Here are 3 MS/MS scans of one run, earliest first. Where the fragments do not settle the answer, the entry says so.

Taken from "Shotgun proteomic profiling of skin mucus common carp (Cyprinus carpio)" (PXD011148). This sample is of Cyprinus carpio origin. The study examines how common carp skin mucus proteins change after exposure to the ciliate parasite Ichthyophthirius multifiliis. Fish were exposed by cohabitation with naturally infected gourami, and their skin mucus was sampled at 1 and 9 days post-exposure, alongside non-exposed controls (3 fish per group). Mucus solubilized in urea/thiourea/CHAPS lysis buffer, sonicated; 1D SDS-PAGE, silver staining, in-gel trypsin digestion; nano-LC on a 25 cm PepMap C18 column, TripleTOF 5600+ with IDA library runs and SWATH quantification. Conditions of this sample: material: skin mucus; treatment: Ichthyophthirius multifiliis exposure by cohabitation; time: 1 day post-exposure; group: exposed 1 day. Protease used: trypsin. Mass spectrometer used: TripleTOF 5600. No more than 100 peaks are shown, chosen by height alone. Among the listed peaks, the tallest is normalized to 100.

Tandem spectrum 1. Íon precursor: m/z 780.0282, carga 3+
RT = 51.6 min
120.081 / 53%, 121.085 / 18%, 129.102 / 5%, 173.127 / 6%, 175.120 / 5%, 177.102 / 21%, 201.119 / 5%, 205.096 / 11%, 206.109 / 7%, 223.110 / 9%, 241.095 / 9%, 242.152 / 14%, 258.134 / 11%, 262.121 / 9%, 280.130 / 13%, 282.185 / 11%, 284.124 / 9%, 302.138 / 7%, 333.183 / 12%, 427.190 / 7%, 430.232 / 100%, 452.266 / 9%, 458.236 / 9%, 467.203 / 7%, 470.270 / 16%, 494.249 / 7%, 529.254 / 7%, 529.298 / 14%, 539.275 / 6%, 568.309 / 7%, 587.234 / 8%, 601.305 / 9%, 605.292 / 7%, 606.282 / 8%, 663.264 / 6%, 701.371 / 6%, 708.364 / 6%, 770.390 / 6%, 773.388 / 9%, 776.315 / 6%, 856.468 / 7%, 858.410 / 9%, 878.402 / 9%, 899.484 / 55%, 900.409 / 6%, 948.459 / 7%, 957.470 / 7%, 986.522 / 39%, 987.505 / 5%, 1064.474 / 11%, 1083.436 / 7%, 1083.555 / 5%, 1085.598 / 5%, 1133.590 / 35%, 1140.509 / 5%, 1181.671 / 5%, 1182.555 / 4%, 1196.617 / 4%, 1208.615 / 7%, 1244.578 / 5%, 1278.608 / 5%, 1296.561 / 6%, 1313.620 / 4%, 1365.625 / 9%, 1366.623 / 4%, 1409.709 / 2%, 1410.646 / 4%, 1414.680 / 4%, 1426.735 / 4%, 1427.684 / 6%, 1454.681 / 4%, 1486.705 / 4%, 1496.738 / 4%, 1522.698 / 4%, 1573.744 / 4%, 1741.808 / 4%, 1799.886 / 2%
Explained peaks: no ion series assigned
First choice: no reliable match

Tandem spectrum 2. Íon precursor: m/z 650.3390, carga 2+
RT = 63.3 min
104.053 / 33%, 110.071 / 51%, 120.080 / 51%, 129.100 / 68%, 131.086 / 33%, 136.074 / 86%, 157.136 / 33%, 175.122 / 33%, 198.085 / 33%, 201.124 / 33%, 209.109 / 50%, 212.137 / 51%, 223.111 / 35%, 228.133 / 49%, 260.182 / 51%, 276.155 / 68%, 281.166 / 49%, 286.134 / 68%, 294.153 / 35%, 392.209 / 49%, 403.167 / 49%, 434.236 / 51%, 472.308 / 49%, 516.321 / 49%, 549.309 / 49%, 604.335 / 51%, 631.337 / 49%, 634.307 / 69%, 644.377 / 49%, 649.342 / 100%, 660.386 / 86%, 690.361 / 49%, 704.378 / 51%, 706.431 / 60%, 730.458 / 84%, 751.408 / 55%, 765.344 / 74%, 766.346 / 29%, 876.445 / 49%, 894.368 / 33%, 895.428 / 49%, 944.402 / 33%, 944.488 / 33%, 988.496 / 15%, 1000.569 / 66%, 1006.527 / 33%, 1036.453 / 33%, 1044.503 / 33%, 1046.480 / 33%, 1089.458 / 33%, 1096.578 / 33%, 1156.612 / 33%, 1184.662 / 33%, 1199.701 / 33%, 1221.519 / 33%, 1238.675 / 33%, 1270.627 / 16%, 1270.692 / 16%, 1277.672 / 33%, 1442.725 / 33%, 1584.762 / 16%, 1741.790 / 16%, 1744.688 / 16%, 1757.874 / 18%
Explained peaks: no ion series assigned
First choice: no confident match

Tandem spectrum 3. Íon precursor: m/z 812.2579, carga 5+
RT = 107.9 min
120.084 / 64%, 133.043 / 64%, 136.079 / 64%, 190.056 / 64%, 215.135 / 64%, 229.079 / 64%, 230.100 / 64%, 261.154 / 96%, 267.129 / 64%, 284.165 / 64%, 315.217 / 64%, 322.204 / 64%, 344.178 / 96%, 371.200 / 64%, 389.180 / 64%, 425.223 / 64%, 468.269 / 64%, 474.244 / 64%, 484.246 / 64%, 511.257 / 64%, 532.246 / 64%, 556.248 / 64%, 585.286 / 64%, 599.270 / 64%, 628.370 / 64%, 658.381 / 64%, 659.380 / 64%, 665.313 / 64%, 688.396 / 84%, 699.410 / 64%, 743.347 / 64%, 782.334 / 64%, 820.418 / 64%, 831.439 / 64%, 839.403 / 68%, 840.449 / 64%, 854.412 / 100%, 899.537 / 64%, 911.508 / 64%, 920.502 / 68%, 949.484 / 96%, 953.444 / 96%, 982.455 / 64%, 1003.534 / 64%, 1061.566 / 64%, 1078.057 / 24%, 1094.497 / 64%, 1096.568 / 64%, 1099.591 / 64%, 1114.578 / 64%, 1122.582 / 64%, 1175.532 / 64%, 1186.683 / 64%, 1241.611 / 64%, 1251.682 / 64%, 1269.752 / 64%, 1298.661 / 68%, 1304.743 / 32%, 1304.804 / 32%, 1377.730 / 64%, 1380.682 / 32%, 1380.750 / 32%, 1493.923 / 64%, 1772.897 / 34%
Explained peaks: no ion series assigned
First choice: unassigned